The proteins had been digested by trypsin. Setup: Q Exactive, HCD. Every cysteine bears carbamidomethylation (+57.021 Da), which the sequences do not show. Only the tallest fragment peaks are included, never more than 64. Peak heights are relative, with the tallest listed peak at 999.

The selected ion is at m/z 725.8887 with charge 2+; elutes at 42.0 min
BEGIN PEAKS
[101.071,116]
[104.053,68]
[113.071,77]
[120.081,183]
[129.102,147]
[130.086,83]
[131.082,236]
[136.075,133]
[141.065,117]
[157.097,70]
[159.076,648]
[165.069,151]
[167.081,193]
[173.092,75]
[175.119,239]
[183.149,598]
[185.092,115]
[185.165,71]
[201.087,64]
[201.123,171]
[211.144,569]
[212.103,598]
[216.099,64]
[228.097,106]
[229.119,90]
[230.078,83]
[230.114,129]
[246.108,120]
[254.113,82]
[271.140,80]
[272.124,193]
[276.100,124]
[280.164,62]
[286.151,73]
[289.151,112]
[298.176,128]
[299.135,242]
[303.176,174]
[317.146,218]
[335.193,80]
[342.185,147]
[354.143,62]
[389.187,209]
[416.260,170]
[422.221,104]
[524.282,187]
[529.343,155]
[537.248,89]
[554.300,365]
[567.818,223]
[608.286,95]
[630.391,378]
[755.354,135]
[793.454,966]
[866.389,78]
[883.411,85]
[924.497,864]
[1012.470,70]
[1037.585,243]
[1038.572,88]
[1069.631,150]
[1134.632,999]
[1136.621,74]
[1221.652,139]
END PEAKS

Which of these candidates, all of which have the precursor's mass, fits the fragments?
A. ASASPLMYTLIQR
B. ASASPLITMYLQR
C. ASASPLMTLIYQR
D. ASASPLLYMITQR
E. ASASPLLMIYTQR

A, which is ASASPLMYTLIQR.

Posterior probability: 0.99
Annotated peaks: {"101.071": "immonium Q", "104.053": "immonium M", "131.082": "a2", "136.075": "immonium Y", "141.065": "b2-H2O", "157.097": "int. SP-CO", "159.076": "b2", "167.081": "int. SP-H2O", "175.119": "y1", "183.149": "int. PL-CO", "185.092": "int. SP", "211.144": "int. PL", "212.103": "b3-H2O", "228.097": "int. SAS-H2O", "230.114": "b3", "246.108": "int. SAS", "280.164": "int. SPL-H2O", "286.151": "y2-NH3", "289.151": "a4", "298.176": "int. SPL", "299.135": "b4-H2O", "303.176": "y2", "317.146": "b4", "342.185": "int. PLM", "416.260": "y3", "529.343": "y4", "567.818": "y9++", "630.391": "y5", "793.454": "y6", "924.497": "y7", "1037.585": "y8", "1134.632": "y9", "1221.652": "y10"}